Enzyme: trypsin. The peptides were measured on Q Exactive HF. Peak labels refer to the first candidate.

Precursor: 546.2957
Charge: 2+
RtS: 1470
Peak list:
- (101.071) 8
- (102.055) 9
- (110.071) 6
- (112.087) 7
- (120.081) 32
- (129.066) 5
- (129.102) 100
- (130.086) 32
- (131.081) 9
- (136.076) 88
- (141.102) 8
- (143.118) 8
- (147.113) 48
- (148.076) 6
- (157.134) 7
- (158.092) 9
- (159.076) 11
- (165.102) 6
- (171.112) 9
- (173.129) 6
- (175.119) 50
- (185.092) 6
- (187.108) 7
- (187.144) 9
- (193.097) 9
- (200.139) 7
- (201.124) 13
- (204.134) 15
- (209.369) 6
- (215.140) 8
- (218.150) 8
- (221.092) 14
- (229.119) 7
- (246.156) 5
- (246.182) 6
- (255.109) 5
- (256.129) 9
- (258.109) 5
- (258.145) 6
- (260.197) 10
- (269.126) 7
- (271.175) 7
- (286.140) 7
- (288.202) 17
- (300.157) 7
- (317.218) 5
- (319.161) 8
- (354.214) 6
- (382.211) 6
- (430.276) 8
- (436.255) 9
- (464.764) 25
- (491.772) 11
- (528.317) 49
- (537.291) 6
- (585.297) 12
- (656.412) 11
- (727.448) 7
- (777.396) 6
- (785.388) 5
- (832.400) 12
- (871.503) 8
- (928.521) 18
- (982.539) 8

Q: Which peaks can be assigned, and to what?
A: {"147.113": "y1 +K", "260.197": "y2 +I", "528.317": "y5 +PGN", "656.412": "y6 +K", "727.448": "y7 +A", "871.503": "y9 +GS", "436.255": "y9(2+)", "928.521": "y10 +G", "464.764": "y10(2+)", "221.092": "b2 +YG", "832.400": "b9", "129.102": "y1-H2O", "130.086": "y1-NH3", "193.097": "a2", "537.291": "precursor-H2O(2+)", "269.126": "internal PGN", "354.214": "internal AKPG", "382.211": "internal PGNI", "136.076": "imm. Y"}

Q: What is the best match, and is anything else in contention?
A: YGGSAKPGNIK (very strong, 99%)

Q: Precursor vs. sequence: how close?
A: theoretical_mz=546.2958; error=-0.2 ppm.

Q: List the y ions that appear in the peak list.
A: y1, y2, y5, y6, y7, y9 and y10.

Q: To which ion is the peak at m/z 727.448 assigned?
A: The ion y7 accounts for m/z 727.448: the last 7 residues (AKPGNIK), charge 1+.